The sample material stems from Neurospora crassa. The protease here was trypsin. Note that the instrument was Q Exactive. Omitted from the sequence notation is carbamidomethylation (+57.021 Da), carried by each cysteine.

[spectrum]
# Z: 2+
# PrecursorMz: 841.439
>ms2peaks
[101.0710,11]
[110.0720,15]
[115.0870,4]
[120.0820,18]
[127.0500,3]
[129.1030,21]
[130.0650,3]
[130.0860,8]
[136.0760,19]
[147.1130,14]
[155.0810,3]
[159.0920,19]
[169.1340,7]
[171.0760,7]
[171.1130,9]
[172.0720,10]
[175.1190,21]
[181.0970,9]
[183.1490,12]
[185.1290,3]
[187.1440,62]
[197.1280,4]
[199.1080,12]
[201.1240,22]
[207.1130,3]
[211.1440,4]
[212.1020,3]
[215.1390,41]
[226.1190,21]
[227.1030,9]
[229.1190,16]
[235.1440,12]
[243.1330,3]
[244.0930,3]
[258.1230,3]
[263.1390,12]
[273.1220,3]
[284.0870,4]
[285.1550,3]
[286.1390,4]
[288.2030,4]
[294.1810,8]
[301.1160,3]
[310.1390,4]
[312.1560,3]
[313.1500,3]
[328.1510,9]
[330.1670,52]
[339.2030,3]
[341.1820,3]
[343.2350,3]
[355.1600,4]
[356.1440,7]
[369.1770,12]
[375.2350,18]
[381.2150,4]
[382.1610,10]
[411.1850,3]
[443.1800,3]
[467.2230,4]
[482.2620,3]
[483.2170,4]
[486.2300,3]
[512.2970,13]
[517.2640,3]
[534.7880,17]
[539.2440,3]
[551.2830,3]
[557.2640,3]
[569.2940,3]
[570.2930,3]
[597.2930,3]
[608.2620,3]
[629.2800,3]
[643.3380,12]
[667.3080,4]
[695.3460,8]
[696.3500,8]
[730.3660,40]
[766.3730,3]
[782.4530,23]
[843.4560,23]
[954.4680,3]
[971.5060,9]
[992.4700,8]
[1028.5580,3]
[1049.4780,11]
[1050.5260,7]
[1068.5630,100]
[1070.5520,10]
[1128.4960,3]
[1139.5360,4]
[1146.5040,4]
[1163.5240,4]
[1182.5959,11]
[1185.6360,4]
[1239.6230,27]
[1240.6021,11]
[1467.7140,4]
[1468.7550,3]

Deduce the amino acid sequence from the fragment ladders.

The neutral mass of the precursor (m/z 841.439, 2+) is 1680.863 Da.

y ladder, starting at 19.018 for water plus a proton, read from the C-terminus:
y1 175.1190: +156.1012 = R
y2 288.2030: +113.0840 = L/I
y3 375.2350: +87.0320 = S
y4 512.2970: +137.0620 = H
y5 643.3380: +131.0410 = M
y6 730.3660: +87.0280 = S
y7 843.4560: +113.0900 = L/I
y8 971.5060: +128.0500 = Q
y9 1068.5630: +97.0570 = P
y10 1182.5959: +114.0329 = N
y11 1239.6230: +57.0271 = G
From the end of the y ladder to the whole peptide (MH+): 442.25 = residues not identified by this step

Take a proton (1.007) as the start and read the b series from the N-terminus:
b2 215.1390: +214.1317 = possibly L/I + T (order not shown)
b3 330.1670: +115.0280 = D

Joining the ladders at b 330.1670 and y 1239.6230: 113.09 = L/I

Combined: [gap 214.1317]DLGNPQLSMHSLR. These steps give only the mass of each gap. Read L as L or I.

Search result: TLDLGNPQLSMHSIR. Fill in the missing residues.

214.1317 Da is TL, whose residues add up to 214.132.
Whole peptide: calculated 1680.862 Da, measured 1680.863.

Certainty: almost certain, 99%
Identified fragments: Q immonium = 101.07 | H immonium = 110.07 | LG internal = 171.11 | GN internal = 172.07 | y1 = 175.12 | a2 = 187.14 | b2-18 = 197.13 | LS internal = 201.12 | NP internal = 212.10 | b2 = 215.14 | PQ internal = 226.12 | LD internal = 229.12 | LGN internal = 285.16 | DLG internal = 286.14 | y2 = 288.20 | b3-18 = 312.16 | b3 = 330.17 | PQL internal = 339.20 | y3 = 375.24 | b5-18 = 482.26 | y4 = 512.30 | y9^2 = 534.79 | b6-17 = 597.29 | y5 = 643.34 | y6 = 730.37 | y7 = 843.46 | y8-17 = 954.47 | y8 = 971.51 | y9 = 1068.56 | y10 = 1182.60 | y11 = 1239.62 | y13 = 1467.71